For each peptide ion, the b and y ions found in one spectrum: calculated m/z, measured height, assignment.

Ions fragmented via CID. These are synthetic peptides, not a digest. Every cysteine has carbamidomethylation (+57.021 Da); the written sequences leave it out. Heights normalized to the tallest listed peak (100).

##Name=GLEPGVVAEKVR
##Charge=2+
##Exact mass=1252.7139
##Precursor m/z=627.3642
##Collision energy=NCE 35
# M/Z;relative abundance;label
477.790;100.0;y9++
954.573;18.0;y9+
701.430;11.0;y6+
602.362;8.0;y5+
542.311;7.0;y10++
553.298;5.0;b6+
402.282;3.0;y3+
531.325;3.0;y4+
598.854;2.0;y11++
652.366;2.0;b7+
800.499;2.0;y7+
857.520;2.0;y8+
300.155;1.0;b3+
429.264;1.0;y8++

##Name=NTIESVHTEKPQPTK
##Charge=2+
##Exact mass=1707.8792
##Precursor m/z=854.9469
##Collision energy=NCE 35
# M/Z;relative abundance;label
1065.569;100.0;y9+
570.325;54.0;y5+
928.510;46.0;y8+
1364.680;41.0;b12+
781.384;40.0;b7+
1139.569;38.0;b10+
698.420;35.0;y6+
1011.474;31.0;b9+
827.462;28.0;y7+
1251.669;27.0;y11+
345.213;25.0;y3+
626.338;25.0;y11++
747.402;24.0;y13++
1380.712;22.0;y12+
882.432;17.0;b8+
1164.637;14.0;y10+
690.859;12.0;y12++
797.925;12.0;y14++
329.182;5.0;b3+
533.288;5.0;y9++
1493.796;4.0;y13+
458.225;3.0;b4+
545.257;3.0;b5+
582.822;3.0;y10++
731.370;3.0;b13++
506.241;2.0;b9++
644.325;2.0;b6+
1236.622;2.0;b11+
441.719;1.0;b8++

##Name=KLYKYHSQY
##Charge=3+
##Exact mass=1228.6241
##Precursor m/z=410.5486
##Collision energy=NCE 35
# M/Z;relative abundance;label
524.782;100.0;b8++
551.272;33.0;y8++
182.081;27.0;y1+
534.231;15.0;y4+
405.250;11.0;b3+
494.730;9.0;y7++
460.753;8.0;b7++
417.237;6.0;b6++
397.172;3.0;y3+
920.499;2.0;b7+
310.140;1.0;y2+
533.345;1.0;b4+

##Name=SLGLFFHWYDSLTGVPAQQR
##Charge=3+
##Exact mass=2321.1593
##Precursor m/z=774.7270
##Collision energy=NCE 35
# M/Z;relative abundance;label
599.326;100.0;y5+
862.428;86.0;b15++
755.416;20.0;y7+
698.394;14.0;y6+
856.464;10.0;y8+
812.893;9.0;b14++
733.859;6.0;b12++
300.167;5.0;y5++
428.735;2.0;y8++
431.236;2.0;y3+
502.273;2.0;y4+
677.317;2.0;b11++
784.383;2.0;b13++
1010.502;2.0;b18++
1061.529;2.0;y18++
1074.531;2.0;b19++
1266.594;2.0;b10+
1723.848;2.0;b15+
485.277;1.0;y9++
667.839;1.0;y12++
902.942;1.0;y15++
910.954;1.0;b16++
1353.626;1.0;b11+
1466.710;1.0;b12+

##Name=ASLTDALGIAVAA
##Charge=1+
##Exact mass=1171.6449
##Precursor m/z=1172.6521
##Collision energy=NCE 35
# M/Z;relative abundance;label
1083.604;100.0;b12+
1012.567;95.0;b11+
913.499;55.0;b10+
842.462;53.0;b9+
729.378;8.0;b8+
800.451;8.0;y9+
672.356;4.0;b7+
614.387;1.0;y7+
685.424;1.0;y8+
1014.583;1.0;y11+

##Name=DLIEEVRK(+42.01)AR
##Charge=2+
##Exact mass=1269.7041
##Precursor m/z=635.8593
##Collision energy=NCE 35
# M/Z;relative abundance;label
578.346;100.0;y9++
1096.600;11.0;b9+
336.219;10.0;y5++
400.741;9.0;y6++
521.804;7.0;y8++
1025.563;6.0;b8+
416.262;5.0;y3+
1042.600;5.0;y8+
229.118;4.0;b2+
513.285;4.0;b8++
465.262;3.0;y7++
548.803;3.0;b9++
572.363;3.0;y4+
600.288;3.0;b5+
855.457;3.0;b7+
342.202;2.0;b3+
471.245;2.0;b4+
671.431;2.0;y5+
800.474;2.0;y6+
929.516;2.0;y7+
246.156;1.0;y2+
699.356;1.0;b6+

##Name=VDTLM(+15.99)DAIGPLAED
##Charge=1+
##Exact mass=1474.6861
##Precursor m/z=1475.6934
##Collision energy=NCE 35
# M/Z;relative abundance;label
875.418;100.0;b8+
1342.656;94.0;b13+
1213.613;73.0;b12+
932.439;43.0;b9+
1142.576;42.0;b11+
601.283;41.0;y6+
714.367;34.0;y7+
785.404;15.0;y8+
762.334;13.0;b7+
1047.466;10.0;y10+
544.261;9.0;y5+
900.431;8.0;y9+
1261.598;8.0;y12+
1029.492;6.0;b10+
1160.550;5.0;y11+
447.209;3.0;y4+
691.297;2.0;b6+

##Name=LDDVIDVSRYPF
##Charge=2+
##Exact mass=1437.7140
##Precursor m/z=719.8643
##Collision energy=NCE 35
# M/Z;relative abundance;label
1176.589;100.0;b10+
669.336;45.0;y5+
883.431;45.0;y7+
1013.526;44.0;b9+
263.139;39.0;y2+
996.515;30.0;y8+
426.202;25.0;y3+
663.322;23.0;y11++
637.325;21.0;b11++
770.393;20.0;b7+
582.303;19.0;y4+
768.404;14.0;y6+
443.214;13.0;b4+
556.298;11.0;b5+
671.325;9.0;b6+
857.425;8.0;b8+
344.145;7.0;b3+
588.798;4.0;b10++
507.267;3.0;b9++
442.219;2.0;y7++
605.809;2.0;y10++
1095.583;2.0;y9+
1210.610;2.0;y10+
1325.637;2.0;y11+

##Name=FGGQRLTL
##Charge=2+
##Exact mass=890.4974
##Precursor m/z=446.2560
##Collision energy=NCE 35
# M/Z;relative abundance;label
380.709;100.0;b7++
659.362;67.5;b6+
687.415;64.9;y6+
744.436;50.6;y7+
760.410;50.6;b7+
233.150;41.6;y2+
372.722;41.6;y7++
205.097;31.2;b2+
502.335;24.7;y4+
546.278;24.7;b5+
390.177;23.4;b4+
344.211;15.6;y6++
630.393;11.7;y5+
132.102;10.4;y1+
262.119;9.1;b3+
315.700;6.5;y5++
330.185;5.2;b6++
346.234;3.9;y3+
273.643;2.6;b5++

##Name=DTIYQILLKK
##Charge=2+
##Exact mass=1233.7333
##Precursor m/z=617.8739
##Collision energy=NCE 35
# M/Z;relative abundance;label
905.582;100.0;y7+
509.837;59.0;y8++
560.360;52.0;y9++
742.519;40.0;y6+
501.376;21.0;y4+
453.295;17.0;y7++
1018.666;17.0;y8+
388.292;15.0;y3+
847.456;14.0;b7+
734.372;12.0;b6+
275.208;10.0;y2+
960.540;10.0;b8+
330.166;7.0;b3+
217.082;5.0;b2+
493.229;4.0;b4+
544.821;4.0;b9++
1088.635;2.0;b9+
371.763;1.0;y6++